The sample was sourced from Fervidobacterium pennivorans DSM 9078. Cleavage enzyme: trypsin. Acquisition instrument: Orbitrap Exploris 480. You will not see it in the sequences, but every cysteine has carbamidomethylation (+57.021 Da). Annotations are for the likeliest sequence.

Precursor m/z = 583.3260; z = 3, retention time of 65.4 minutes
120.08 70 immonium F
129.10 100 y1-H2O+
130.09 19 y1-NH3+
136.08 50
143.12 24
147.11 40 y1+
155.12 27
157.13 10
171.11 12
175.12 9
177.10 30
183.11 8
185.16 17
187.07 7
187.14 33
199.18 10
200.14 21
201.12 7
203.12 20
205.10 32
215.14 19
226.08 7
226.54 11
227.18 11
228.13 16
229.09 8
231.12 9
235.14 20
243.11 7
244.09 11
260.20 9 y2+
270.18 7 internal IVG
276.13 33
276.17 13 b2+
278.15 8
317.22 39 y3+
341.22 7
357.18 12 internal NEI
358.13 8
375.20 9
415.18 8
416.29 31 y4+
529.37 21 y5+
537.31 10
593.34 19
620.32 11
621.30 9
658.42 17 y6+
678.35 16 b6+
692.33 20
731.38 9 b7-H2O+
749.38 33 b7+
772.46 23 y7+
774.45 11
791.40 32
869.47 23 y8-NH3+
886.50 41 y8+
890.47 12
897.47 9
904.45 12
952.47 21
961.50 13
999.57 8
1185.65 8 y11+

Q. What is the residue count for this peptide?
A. The peptide has 16 residues.

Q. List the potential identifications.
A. FKSTVDALNNEIVGLK
Posterior probability: 0.99